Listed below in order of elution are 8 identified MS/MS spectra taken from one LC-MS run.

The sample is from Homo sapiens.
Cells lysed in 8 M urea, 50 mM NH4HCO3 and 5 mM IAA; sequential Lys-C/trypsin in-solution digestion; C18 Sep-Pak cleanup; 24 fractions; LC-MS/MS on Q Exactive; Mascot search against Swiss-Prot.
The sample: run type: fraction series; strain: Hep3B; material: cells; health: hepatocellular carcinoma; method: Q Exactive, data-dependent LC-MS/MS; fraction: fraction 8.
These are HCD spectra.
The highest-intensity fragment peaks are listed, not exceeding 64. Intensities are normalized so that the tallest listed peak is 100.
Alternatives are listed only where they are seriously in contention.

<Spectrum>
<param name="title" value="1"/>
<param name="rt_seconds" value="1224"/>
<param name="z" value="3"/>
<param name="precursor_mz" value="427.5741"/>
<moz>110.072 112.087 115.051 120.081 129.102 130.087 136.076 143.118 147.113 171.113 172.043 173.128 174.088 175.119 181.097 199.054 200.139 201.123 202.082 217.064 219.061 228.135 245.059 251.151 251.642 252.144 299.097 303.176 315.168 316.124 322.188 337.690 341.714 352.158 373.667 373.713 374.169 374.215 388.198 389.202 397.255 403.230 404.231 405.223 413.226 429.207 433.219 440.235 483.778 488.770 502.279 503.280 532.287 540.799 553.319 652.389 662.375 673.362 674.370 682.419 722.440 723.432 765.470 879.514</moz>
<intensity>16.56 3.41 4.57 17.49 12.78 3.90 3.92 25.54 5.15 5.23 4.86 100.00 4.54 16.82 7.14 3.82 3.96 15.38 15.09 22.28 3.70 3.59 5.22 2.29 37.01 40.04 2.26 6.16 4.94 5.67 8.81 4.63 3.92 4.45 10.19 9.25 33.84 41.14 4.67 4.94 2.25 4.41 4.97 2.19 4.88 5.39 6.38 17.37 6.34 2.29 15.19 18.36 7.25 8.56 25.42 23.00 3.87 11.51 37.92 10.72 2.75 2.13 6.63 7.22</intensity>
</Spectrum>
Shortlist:
1) SLNSNLVLHQR - 99%
Theoretical neutral mass: 1279.6997 Da
Cleavages seen: 9 of 10
Order not shown by the fragments: S1-L2
Fragment ions: 173.128 -> a2 | 553.319 -> y4 | 652.389 -> y5 | 440.235 -> y3 | 175.119 -> y1 | 110.072 -> imm. H | 201.123 -> b2 | 540.799 -> y9 2+ | 532.287 -> y9-NH3 2+ | 879.514 -> y7 | 765.470 -> y6 | 483.778 -> y8 2+ | 303.176 -> y2 | 316.124 -> internal NSN | 429.207 -> internal LNSN | 315.168 -> b3 | 112.087 -> imm. R-NH3

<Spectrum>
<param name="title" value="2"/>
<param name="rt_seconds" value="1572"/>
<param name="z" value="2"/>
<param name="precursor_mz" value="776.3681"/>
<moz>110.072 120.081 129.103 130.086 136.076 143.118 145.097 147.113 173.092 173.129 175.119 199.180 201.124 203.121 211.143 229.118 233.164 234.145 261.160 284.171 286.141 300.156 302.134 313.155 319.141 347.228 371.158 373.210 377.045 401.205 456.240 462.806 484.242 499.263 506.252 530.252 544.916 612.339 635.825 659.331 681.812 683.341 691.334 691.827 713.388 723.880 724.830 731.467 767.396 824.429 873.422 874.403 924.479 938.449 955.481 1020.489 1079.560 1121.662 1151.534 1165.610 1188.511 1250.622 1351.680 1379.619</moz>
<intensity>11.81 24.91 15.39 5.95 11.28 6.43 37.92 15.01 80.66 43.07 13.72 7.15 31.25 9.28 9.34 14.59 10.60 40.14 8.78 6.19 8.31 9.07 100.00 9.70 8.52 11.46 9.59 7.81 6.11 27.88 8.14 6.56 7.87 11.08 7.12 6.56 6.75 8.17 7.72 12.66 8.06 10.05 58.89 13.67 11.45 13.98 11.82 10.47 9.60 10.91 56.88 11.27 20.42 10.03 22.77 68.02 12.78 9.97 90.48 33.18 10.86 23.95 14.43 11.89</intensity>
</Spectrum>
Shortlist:
1) TAEVMFC[Carbamidomethyl]TLNTHK - 99%
Theoretical neutral mass: 1550.7221 Da
Cleavages seen: 10 of 12
Order not shown by the fragments: T1-A2, N10-T11
Fragment ions: 302.134 -> b3 | 1151.534 -> y9 | 173.092 -> b2 | 1020.489 -> y8 | 873.422 -> y7 | 145.097 -> a2 | 201.124 -> internal EV-CO | 401.205 -> b4 | 120.081 -> imm. F | 129.103 -> y1-H2O | 147.113 -> y1 | 229.118 -> internal EV | 110.072 -> imm. H | 713.388 -> y6 | 499.263 -> y4 | 300.156 -> internal AEV | 612.339 -> y5 | 681.812 -> y11-NH3 2+ | 373.210 -> a4 | 284.171 -> y2 | 130.086 -> y1-NH3

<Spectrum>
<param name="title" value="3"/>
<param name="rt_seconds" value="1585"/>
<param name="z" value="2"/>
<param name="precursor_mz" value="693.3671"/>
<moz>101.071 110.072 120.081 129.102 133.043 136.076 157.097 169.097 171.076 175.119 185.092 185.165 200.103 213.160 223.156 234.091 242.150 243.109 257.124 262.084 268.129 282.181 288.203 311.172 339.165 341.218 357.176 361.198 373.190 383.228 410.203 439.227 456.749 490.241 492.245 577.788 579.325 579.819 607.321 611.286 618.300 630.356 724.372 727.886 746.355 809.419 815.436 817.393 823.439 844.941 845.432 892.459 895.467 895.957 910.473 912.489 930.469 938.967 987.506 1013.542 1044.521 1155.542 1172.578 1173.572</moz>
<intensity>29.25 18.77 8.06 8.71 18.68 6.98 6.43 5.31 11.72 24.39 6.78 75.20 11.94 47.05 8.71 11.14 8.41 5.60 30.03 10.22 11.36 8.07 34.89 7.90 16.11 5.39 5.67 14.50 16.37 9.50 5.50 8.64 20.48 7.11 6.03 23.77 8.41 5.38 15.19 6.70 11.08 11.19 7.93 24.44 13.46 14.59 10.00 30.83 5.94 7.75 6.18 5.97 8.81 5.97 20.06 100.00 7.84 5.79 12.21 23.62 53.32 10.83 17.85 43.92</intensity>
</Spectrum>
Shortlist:
1) VLQGGLAQQEWR with an M+1 precursor - 90%
Theoretical neutral mass: 1383.7259 Da
Cleavages seen: 9 of 11
Order not shown by the fragments: V1-L2, G5-L6
Fragment ions: 185.165 -> a2 | 1044.521 -> y9 | 213.160 -> b2 | 1173.572 -> y10 13C | 817.393 -> y6 | 101.071 -> imm. Q | 175.119 -> y1 | 577.788 -> y10-H2O 2+ | 1172.578 -> y10 | 361.198 -> y2 | 746.355 -> y5 | 987.506 -> y8 | 618.300 -> y4 | 1155.542 -> y10-NH3 | 242.150 -> internal GLA | 490.241 -> y3 | 243.109 -> internal QGG | 341.218 -> b3

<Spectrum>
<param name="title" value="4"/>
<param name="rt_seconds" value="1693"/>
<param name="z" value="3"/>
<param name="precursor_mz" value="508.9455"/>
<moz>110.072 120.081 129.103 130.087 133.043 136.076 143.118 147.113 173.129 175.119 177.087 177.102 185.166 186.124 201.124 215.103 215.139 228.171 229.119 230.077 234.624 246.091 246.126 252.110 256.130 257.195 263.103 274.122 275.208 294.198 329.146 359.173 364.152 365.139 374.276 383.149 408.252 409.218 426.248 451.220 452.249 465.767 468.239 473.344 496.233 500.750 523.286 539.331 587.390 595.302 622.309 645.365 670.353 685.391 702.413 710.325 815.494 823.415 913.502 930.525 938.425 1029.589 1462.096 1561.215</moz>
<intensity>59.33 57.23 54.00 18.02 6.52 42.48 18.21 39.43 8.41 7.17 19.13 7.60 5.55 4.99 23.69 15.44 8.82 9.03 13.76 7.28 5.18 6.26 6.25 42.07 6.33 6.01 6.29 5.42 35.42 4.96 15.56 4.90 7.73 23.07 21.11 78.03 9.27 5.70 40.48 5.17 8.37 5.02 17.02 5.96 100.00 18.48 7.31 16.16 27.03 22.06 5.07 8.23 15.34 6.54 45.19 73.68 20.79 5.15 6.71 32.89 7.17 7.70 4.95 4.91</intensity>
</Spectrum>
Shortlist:
1) HNMIVDLDNVVKK - 99%
Theoretical neutral mass: 1523.8130 Da
Cleavages seen: 11 of 12
Order not shown by the fragments: H1-N2
Fragment ions: 496.233 -> b4 | 383.149 -> b3 | 710.325 -> b6 | 110.072 -> imm. H | 129.103 -> y1-H2O | 702.413 -> y6 | 252.110 -> b2 | 147.113 -> y1 | 275.208 -> y2 | 930.525 -> y8 | 587.390 -> y5 | 201.124 -> internal DL-CO | 365.139 -> b3-H2O | 595.302 -> b5 | 374.276 -> y3 | 815.494 -> y7 | 130.087 -> y1-NH3 | 468.239 -> a4 | 329.146 -> internal DNV | 215.103 -> internal VD | 229.119 -> internal DL | 408.252 -> y7 2+ | 228.171 -> internal VK | 1029.589 -> y9 | 230.077 -> internal DN | 938.425 -> b8 | 913.502 -> y8-NH3 | 685.391 -> y6-NH3 | 246.091 -> internal NM | 257.195 -> y2-H2O | 473.344 -> y4 | 823.415 -> b7 | 465.767 -> y8 2+ | 294.198 -> y5 2+ | 359.173 -> internal NMI

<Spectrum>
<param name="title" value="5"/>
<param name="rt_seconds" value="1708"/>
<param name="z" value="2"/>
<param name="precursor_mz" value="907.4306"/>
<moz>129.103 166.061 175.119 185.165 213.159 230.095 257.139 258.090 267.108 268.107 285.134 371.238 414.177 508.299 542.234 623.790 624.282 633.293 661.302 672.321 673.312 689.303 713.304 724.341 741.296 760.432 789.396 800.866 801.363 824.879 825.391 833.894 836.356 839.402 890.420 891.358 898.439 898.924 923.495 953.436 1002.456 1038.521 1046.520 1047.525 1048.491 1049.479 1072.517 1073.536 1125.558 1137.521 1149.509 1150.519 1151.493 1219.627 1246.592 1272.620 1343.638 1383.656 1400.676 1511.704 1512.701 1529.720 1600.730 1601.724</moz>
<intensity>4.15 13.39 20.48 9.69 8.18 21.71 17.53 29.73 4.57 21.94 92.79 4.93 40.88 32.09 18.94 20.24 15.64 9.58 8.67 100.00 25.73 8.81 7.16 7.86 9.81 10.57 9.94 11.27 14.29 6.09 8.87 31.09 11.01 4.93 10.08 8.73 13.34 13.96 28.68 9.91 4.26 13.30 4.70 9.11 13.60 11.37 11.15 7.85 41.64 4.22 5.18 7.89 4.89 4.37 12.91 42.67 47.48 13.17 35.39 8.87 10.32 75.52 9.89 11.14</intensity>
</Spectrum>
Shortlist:
1) FHEQFSDYSGSQILR - 99%
Theoretical neutral mass: 1812.8431 Da
Cleavages seen: 9 of 14
Order not shown by the fragments: S9-L14
Fragment ions: 285.134 -> b2 | 1529.720 -> y13 | 1272.620 -> y11 | 1125.558 -> y10 | 414.177 -> b3 | 1400.676 -> y12 | 833.894 -> y14 2+ | 923.495 -> y8 | 175.119 -> y1 | 542.234 -> b4 | 257.139 -> a2 | 1038.521 -> y9 | 1383.656 -> y12-NH3 | 760.432 -> y7 | 1512.701 -> y13-NH3 | 1511.704 -> y13-H2O | 689.303 -> b5 | 891.358 -> b7 | 267.108 -> internal HE

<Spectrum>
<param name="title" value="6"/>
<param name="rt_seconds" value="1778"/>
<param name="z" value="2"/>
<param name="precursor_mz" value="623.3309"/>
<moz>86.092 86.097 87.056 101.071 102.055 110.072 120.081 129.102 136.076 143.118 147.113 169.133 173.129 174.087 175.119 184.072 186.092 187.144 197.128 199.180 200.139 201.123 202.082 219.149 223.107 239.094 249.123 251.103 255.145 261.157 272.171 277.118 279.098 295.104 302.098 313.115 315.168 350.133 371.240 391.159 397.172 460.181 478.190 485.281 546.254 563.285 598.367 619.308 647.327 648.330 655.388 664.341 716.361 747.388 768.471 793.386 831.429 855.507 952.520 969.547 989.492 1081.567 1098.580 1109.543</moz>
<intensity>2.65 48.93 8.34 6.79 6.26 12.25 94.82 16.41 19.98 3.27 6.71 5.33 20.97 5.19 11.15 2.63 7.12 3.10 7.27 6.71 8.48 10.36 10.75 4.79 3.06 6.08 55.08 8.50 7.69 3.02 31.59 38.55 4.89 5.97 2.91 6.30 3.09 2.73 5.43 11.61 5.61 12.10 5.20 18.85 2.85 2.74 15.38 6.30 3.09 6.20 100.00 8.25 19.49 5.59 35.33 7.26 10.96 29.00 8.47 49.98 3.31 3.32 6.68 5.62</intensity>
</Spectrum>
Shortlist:
1) FENSLGINVPR - 99%
Theoretical neutral mass: 1244.6513 Da
Cleavages seen: 10 of 10
Order not shown by the fragments: none
Fragment ions: 655.388 -> y6 | 120.081 -> imm. F | 249.123 -> a2 | 969.547 -> y9 | 86.097 -> imm. L/I | 277.118 -> b2 | 768.471 -> y7 | 272.171 -> y2 | 855.507 -> y8 | 173.129 -> internal SL-CO | 485.281 -> y4 | 598.367 -> y5 | 460.181 -> b4-H2O | 391.159 -> b3 | 175.119 -> y1 | 202.082 -> internal NS | 201.123 -> internal SL | 952.520 -> y9-NH3 | 87.056 -> imm. N | 255.145 -> y2-NH3 | 197.128 -> internal VP | 1098.580 -> y10 | 102.055 -> imm. E | 371.240 -> y3 | 169.133 -> internal VP-CO | 478.190 -> b4 | 174.087 -> internal NS-CO | 1081.567 -> y10-NH3 | 315.168 -> internal NSL | 184.072 -> internal NS-H2O

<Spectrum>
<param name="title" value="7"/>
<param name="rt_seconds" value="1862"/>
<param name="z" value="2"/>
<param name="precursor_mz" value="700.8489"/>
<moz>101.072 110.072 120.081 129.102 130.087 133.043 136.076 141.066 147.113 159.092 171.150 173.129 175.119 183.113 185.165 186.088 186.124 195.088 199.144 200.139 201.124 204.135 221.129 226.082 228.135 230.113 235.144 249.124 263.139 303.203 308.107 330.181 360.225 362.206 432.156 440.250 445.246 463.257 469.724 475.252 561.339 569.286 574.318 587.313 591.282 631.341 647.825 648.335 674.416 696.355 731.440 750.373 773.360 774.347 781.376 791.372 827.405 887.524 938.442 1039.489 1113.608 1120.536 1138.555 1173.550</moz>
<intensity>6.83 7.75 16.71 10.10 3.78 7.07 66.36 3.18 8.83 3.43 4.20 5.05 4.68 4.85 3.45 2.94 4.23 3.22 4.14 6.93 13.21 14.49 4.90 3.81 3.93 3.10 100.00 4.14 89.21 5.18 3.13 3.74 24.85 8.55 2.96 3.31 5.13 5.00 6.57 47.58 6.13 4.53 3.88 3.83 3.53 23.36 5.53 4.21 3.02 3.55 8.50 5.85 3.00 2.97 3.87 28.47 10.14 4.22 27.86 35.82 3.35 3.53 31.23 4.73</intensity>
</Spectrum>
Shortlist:
1) YVVTFC[Carbamidomethyl]GVN[Deamidated]GVGK - 99%
Theoretical neutral mass: 1399.6806 Da
Cleavages seen: 11 of 12
Order not shown by the fragments: Y1-V2
Fragment ions: 235.144 -> a2 | 263.139 -> b2 | 136.076 -> imm. Y | 475.252 -> y5 | 1039.489 -> y10 | 1138.555 -> y11 | 791.372 -> y8 | 938.442 -> y9 | 360.225 -> y4 | 631.341 -> y7 | 120.081 -> imm. F | 204.135 -> y2 | 201.124 -> internal VT | 129.102 -> y1-H2O | 147.113 -> y1 | 362.206 -> b3 | 133.043 -> imm. C(cam) | 469.724 -> y9 2+ | 303.203 -> y3 | 445.246 -> b4-H2O | 173.129 -> internal VT-CO | 463.257 -> b4 | 221.129 -> internal TF-CO | 183.113 -> internal VT-H2O | 186.124 -> y2-H2O | 171.150 -> internal VV-CO | 249.124 -> internal TF | 199.144 -> internal VV | 574.318 -> y6 | 130.087 -> y1-NH3 | 308.107 -> internal FC[Carbamidomethyl] | 774.347 -> y8-NH3 | 432.156 -> internal C[Carbamidomethyl]GVN[Deamidated]

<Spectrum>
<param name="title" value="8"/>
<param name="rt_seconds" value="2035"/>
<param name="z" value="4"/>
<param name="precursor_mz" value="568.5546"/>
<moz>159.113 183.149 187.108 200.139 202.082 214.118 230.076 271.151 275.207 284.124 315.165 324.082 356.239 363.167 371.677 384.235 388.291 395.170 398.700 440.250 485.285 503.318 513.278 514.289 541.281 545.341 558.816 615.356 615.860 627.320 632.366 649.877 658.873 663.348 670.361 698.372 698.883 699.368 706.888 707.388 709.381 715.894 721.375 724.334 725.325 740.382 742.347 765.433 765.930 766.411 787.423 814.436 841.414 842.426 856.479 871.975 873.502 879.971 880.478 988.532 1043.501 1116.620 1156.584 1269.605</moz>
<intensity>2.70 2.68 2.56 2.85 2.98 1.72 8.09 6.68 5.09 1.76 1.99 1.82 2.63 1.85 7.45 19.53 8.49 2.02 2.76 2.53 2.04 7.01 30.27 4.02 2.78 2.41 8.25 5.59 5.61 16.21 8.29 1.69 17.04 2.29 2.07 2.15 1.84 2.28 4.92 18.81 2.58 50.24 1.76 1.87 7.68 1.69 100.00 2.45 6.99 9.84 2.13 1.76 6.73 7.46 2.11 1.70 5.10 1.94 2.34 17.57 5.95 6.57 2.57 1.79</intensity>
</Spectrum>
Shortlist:
1) RNLENDVNSLKDQLEDLKK - 99%
Theoretical neutral mass: 2270.1866 Da
Cleavages seen: 15 of 18
Order not shown by the fragments: R1-N2, Q13-L14
Fragment ions: 742.347 -> b6 | 715.894 -> y12 2+ | 513.278 -> b4 | 384.235 -> b3 | 707.388 -> y12-NH3 2+ | 988.532 -> y8 | 658.873 -> y11 2+ | 627.320 -> b5 | 388.291 -> y3 | 632.366 -> y5 | 558.816 -> y9 2+ | 230.076 -> internal ND | 725.325 -> b6-NH3 | 371.677 -> b6 2+ | 503.318 -> y4 | 841.414 -> b7 | 271.151 -> b2 | 1116.620 -> y9 | 615.860 -> y10 2+ 13C | 615.356 -> y10 2+ | 873.502 -> y7 | 275.207 -> y2 | 706.888 -> y12-H2O 2+ | 202.082 -> internal NS | 356.239 -> a3 | 765.433 -> y13 2+ | 880.478 -> y15 2+ 13C | 856.479 -> y7-NH3 | 485.285 -> a4 | 315.165 -> internal NSL | 879.971 -> y15 2+ | 724.334 -> b6-H2O | 363.167 -> b6-NH3 2+ | 814.436 -> y14-NH3 2+ | 214.118 -> internal VN